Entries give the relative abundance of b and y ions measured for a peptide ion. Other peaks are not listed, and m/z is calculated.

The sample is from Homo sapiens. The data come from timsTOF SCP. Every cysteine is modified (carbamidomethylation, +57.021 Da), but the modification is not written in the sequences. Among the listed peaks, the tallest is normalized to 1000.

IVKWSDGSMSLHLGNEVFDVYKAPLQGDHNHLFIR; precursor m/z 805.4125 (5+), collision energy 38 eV
288.203(289) "y2"
341.255(127) "b3"
343.211(428) "y5++"
365.200(121) "b6++"
435.271(358) "y3"
468.762(335) "y7++"
527.334(277) "b4"
548.355(243) "y4"
554.786(289) "y9++"
614.366(347) "b5"
618.815(445) "y10++"
675.357(237) "y11++"
685.414(254) "y5"
723.884(937) "y12++"
759.402(1000) "y13++"
786.414(225) "b7"
799.457(382) "y6"
813.409(480) "b15++"
823.450(341) "y14++"
904.981(393) "y15++"
927.464(358) "b17++"
936.516(127) "y7"
1051.543(121) "y8"
1085.563(364) "y18++"
1108.565(52) "y9"

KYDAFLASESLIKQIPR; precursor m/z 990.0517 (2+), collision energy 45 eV
385.256(1000) "y3"
407.193(900) "b3"
478.230(667) "b4"
625.298(200) "b5"
641.409(383) "y5"
738.382(250) "b6"
954.609(400) "y8"
1083.652(333) "y9"

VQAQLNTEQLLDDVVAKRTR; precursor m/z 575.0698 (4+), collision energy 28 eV
228.134(1000) "b2"
276.167(331) "y2"
299.171(234) "b3"
316.204(269) "y5++"
415.272(152) "y7++"
427.230(689) "b4"
472.785(386) "y8++"
530.299(393) "y9++"
540.314(207) "b5"
586.841(710) "y10++"
631.400(372) "y5"
643.383(400) "y11++"
654.357(331) "b6"
707.412(772) "y12++"
730.468(207) "y6"
771.934(634) "y13++"
822.457(441) "y14++"
829.537(159) "y7"
884.447(393) "b8"
1059.591(414) "y9"

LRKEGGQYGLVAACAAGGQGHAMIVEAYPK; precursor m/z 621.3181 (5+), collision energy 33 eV
244.166(298) "y2"
270.192(489) "b2"
321.190(412) "b6++"
385.219(1000) "b7++"
398.287(214) "b3"
407.229(183) "y3"
478.266(527) "y4"
495.262(374) "b9++"
527.330(527) "b4"
551.804(664) "b10++"
601.338(420) "b11++"
607.309(496) "y5"
636.857(580) "b12++"
641.373(359) "b6"
672.342(786) "y12++"
672.375(481) "b13++"
700.853(458) "y13++"
706.377(145) "y6"
729.364(412) "y14++"
764.883(511) "y15++"
769.432(183) "b7"
787.909(336) "b15++"
800.401(405) "y16++"
819.461(237) "y7"
823.428(168) "b16++"
880.449(313) "b18++"
932.495(76) "b8"
950.502(145) "y8"
989.516(191) "b9"
1021.539(344) "y9"
1041.519(69) "b21++"

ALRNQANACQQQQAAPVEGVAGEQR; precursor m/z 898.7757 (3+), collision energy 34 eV
341.230(484) "b3"
420.228(739) "b8++"
455.272(274) "b4"
489.242(414) "y4"
521.270(873) "y10++"
556.788(599) "y11++"
560.279(420) "y5"
583.331(401) "b5"
628.302(535) "b11++"
654.368(299) "b6"
659.347(242) "y6"
692.331(535) "b12++"
716.369(471) "y7"
720.365(318) "y14++"
756.360(382) "b13++"
768.411(127) "b7"
784.395(57) "y15++"
791.879(1000) "b14++"
827.397(408) "b15++"
839.448(198) "b8"
845.411(554) "y8"
925.458(293) "b17++"
944.480(140) "y9"
963.958(261) "y18++"
989.979(299) "b18++"
1041.532(675) "y10"
1127.537(312) "b10"
1383.655(255) "b12"

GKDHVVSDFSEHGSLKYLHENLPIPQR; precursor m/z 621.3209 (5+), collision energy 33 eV
200.619(383) "y3++"
269.143(277) "b5++"
301.151(128) "b3"
303.178(223) "y2"
318.677(347) "b6++"
400.230(1000) "y3"
438.210(496) "b4"
493.241(202) "b9++"
513.314(89) "y4"
537.278(489) "b5"
552.301(181) "y9++"
601.278(330) "b11++"
610.367(443) "y5"
636.346(291) "b6"
669.807(302) "b12++"
690.375(248) "y11++"
698.318(255) "b13++"
723.378(277) "b7"
723.451(67) "y6"
741.834(167) "b14++"
798.376(369) "b15++"
837.494(369) "y7"
838.405(32) "b8"
854.481(163) "y14++"
882.991(170) "y15++"
966.537(35) "y8"

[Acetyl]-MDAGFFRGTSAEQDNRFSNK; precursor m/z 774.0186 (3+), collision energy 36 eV
261.156(343) "y2"
289.085(1000) "b2"
326.182(533) "y5++"
348.188(503) "y3"
360.122(509) "b3"
383.204(485) "y6++"
417.144(361) "b4"
440.717(402) "y7++"
495.256(402) "y4"
504.746(343) "y8++"
564.212(515) "b5"
569.268(432) "y9++"
604.786(302) "y10++"
651.357(396) "y5"
698.826(331) "y12++"
765.400(432) "y6"
805.388(379) "y14++"
867.382(118) "b7"
878.922(266) "y15++"
880.427(562) "y7"
913.400(136) "b16++"
924.403(237) "b8"
952.456(136) "y16++"
980.967(941) "y17++"
986.934(177) "b17++"
1008.486(367) "y8"
1016.485(302) "y18++"
1025.451(290) "b9"
1030.450(124) "b18++"
1073.999(112) "y19++"
1087.471(343) "b19++"
1112.483(124) "b10"
1137.528(379) "y9"
1208.565(260) "y10"

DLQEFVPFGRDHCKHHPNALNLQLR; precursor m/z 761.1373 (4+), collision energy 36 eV
229.118(428) "b2"
357.177(1000) "b3"
486.219(643) "b4"
519.806(536) "y9++"
643.389(214) "y5"
656.865(655) "y11++"
732.356(119) "b6"
756.473(869) "y6"
1038.605(476) "y9"

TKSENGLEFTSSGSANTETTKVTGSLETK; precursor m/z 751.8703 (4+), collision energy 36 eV
248.160(194) "y2"
377.203(377) "y3"
430.211(684) "b8++"
446.225(551) "b4"
490.287(428) "y4"
503.746(725) "b9++"
554.269(694) "b10++"
577.319(459) "y5"
617.289(235) "b6"
634.341(602) "y6"
713.328(235) "b14++"
730.373(541) "b7"
735.388(388) "y7"
790.412(1000) "y15++"
833.928(969) "y16++"
834.457(439) "y8"
859.416(245) "b8"
905.955(765) "y18++"
962.552(877) "y9"
971.437(521) "b19++"
1006.484(398) "b9"

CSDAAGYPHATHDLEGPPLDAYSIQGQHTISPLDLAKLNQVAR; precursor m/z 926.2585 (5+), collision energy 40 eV
248.070(699) "b2"
363.097(538) "b3"
414.756(247) "y7++"
434.134(1000) "b4"
473.283(226) "y4"
505.171(591) "b5"
506.817(495) "y9++"
562.193(495) "b6"
564.330(785) "y10++"
587.326(709) "y5"
692.273(753) "b13++"
700.410(269) "y6"
725.256(376) "b7"
748.815(807) "b14++"
813.336(764) "b15++"
819.981(914) "y15++"
828.505(484) "y7"
841.847(441) "b16++"
952.539(709) "y17++"
959.368(118) "b9"
1088.474(215) "b21++"
1337.790(419) "y12"

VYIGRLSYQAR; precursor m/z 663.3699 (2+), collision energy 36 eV
263.139(906) "b2"
374.215(859) "y3"
589.346(484) "b5"
624.310(750) "y5"
737.394(812) "y6"
789.462(1000) "b7"
1151.621(703) "b10"

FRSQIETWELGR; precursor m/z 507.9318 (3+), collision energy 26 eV
304.177(265) "b2"
345.224(745) "y3"
381.201(551) "y6++"
474.267(479) "y4"
519.267(561) "b4"
632.352(510) "b5"
660.346(1000) "y5"
761.394(816) "y6"
862.442(357) "b7"